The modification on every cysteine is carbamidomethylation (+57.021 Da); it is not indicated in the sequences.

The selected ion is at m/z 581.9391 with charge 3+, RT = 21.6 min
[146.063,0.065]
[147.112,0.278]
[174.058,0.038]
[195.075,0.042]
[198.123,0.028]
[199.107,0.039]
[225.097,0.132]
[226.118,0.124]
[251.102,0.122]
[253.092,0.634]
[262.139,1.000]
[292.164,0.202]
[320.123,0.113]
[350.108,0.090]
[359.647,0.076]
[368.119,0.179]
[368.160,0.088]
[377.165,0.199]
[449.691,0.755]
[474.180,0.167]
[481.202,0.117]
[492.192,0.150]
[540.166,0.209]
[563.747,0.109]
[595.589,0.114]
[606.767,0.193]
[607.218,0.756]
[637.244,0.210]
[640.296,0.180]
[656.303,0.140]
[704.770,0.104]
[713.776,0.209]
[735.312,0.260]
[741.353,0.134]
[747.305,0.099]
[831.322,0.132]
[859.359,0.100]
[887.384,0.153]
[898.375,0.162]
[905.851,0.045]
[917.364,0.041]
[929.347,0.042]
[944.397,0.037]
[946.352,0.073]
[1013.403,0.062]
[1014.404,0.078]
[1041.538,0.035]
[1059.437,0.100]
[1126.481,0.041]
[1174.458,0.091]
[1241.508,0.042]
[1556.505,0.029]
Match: FDGLVSAYHNPHCAR [highly likely]
Modifications: only the fixed ones
Chemical formula: C76H110N24O22S
Error: +0.4 ppm
Explained intensity: 9%
Cleavages seen: 5 of 14
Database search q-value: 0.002
Neutral mass: 1742.795 Da
Explained peaks: y5 640.296, y10++ 606.767, y11++ +V 656.303, y13++ +GL 741.353, b3 +FDG 320.123

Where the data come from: Source species: Mycolicibacterium smegmatis. Digestion: trypsin. The spectra come from Orbitrap Fusion Lumos, and fragmentation was by HCD.